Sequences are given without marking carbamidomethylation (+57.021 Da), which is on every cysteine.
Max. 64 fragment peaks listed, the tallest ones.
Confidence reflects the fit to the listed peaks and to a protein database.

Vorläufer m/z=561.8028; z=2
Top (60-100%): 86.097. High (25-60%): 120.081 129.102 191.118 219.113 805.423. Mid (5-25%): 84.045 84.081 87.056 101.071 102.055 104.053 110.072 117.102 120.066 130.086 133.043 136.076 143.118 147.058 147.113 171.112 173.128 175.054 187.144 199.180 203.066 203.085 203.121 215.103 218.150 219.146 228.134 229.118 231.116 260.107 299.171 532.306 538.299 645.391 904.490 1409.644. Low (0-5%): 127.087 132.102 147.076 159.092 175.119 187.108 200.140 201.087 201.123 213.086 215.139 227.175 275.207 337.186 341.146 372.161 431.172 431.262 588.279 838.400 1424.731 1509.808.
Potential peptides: {"AFVCLTNVAK": "99%"}
Modified residues: only the fixed ones | Bond coverage: 7 of 9 | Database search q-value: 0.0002 | Source protein: WD repeat-containing protein 54 beta-propeller domain-containing protein (NEMVEDRAFT_v1g166198, A7S438) | Protein's organism: Nematostella vectensis | Stretches of unproven order: A1-F2, N7-V8
Ions assigned: Imm-K-NH3 84.081 | Imm-L/I 86.097 | Imm-N 87.056 | Imm-F 120.081 | y1-H2O+ 129.102 | y1-NH3+ 130.086 | Imm-C(cam) 133.043 | int(VA-CO) 143.118 | y1+ 147.113 | int(VA) 171.112 | int(LT-CO) 187.144 | a2+ 191.118 | y2-H2O+ 200.140 | y2-NH3+ 201.123 | int(LT) 215.139 | y2+ 218.150 | b2+ 219.113 | int(VC) 260.107 | y4+ 431.262 | y5+ 532.306 | y6+ 645.391 | y7+ 805.423 | y8+ 904.490

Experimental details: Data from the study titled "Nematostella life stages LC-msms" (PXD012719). Species sampled: Nematostella vectensis. Enzyme used for proteolysis: trypsin. Instrument | Q Exactive. Fragment peaks have been charge-reduced to 1+ wherever their charge could be determined.